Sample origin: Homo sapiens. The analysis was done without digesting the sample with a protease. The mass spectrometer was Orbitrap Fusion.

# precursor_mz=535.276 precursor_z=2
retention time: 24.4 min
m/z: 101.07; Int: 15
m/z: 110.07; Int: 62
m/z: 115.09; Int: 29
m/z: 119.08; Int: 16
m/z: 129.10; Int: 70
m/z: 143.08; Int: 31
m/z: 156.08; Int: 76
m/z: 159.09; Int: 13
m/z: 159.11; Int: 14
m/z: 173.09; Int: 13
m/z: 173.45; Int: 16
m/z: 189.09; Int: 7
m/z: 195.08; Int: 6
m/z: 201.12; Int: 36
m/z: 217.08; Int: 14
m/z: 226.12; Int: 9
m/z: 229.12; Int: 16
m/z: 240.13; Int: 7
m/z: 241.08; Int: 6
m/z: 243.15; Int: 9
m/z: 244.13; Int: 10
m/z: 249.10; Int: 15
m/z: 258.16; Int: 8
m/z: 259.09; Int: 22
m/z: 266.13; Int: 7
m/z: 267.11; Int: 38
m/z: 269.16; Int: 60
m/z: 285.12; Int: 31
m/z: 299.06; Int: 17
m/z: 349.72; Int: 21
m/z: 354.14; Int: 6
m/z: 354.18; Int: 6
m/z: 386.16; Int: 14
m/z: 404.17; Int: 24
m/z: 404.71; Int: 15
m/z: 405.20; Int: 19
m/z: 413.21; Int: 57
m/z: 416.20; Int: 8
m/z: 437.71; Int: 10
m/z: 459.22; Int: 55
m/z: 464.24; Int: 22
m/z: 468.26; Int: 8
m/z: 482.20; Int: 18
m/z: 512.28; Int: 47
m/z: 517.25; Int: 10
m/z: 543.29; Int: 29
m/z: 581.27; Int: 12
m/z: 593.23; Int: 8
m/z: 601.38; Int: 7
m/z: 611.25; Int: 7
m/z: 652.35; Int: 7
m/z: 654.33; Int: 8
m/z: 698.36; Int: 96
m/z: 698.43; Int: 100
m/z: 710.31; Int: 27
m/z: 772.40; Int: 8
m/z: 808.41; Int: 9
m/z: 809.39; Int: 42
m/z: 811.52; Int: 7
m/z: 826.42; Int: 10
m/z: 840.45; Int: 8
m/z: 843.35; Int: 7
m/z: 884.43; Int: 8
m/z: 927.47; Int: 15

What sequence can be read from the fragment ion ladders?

Precursor m/z 535.276, charge 2+, neutral mass 1068.537 Da.

y series | from C-terminus | start H2O + H+ (19.018):
y1 156.08: +137.06 = H
y2 285.12: +129.04 = E
y3 413.21: +128.09 = K
y4 512.28: +99.07 = V
y5 698.36: +186.08 = W
y6 826.42: +128.06 = Q
y7 927.47: +101.05 = T
Step from the final y ion to the whole peptide (MH+): 142.07 = maybe A + A

b ladder from the N-terminus, baseline proton = 1.007:
b2 143.08: +142.07 = maybe A + A
b3 244.13: +101.05 = T

Reading, N- to C-terminus: (142.07 Da)TQWVKEH (unresolved stretches are given as masses).

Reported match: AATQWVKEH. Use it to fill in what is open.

142.07 = AA (calculated 142.074)
Peptide mass: 1068.535 Da (calculated).

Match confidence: very high
Peaks accounted for:
101.07	Q immonium
110.07	H immonium
115.09	a2
143.08	b2
156.08	y1
159.09	W immonium
173.09	int(AT)
226.12	b3-H2O
244.13	b3
267.11	y2-H2O
285.12	y2
354.18	b4-H2O
404.71	y6-H2O^2
405.20	y6-NH3^2
413.21	y3
416.20	int(TQW)
464.24	y7^2
512.28	y4
543.29	int(WVKE)
698.36	y5
808.41	y6-H2O
809.39	y6-NH3
826.42	y6
927.47	y7